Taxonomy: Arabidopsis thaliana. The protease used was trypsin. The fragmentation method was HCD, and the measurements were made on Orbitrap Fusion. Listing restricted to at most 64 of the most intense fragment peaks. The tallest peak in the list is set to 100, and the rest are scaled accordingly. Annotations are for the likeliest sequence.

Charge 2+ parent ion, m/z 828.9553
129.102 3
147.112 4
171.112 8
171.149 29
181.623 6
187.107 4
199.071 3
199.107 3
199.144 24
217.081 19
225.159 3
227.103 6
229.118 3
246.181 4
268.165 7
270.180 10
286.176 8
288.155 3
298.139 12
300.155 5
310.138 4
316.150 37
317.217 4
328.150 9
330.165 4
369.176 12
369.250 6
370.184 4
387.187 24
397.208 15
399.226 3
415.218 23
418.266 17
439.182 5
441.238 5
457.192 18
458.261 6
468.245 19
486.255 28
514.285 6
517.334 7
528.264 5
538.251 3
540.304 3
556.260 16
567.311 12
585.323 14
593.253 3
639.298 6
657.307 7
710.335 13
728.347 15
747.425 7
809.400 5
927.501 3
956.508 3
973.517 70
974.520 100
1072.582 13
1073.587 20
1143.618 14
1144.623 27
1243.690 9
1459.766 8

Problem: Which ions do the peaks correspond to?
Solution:
m/z 129.102: y1-H2O
m/z 147.112: y1
m/z 171.149: a2
m/z 199.144: b2
m/z 246.181: y2
m/z 268.165: b3-H2O
m/z 270.180: internal VAV
m/z 286.176: b3
m/z 298.139: internal VSE-H2O
m/z 300.155: internal EVA
m/z 310.138: internal PET-H2O
m/z 316.150: internal VSE
m/z 317.217: y3
m/z 328.150: internal PET
m/z 330.165: internal TEV
m/z 387.187: internal SEVA
m/z 397.208: b4-H2O
m/z 399.226: internal EVAV
m/z 415.218: b4
m/z 418.266: y4
m/z 457.192: internal PETE
m/z 514.285: b5
m/z 517.334: y5
m/z 556.260: internal PETEV
m/z 567.311: b6-H2O
m/z 585.323: b6
m/z 657.307: internal PETEVT
m/z 747.425: y7
m/z 973.517: y9
m/z 1072.582: y10
m/z 1143.618: y11

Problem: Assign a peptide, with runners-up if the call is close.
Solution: VVSEVAVPETEVTAVK
Confidence in the match: very strong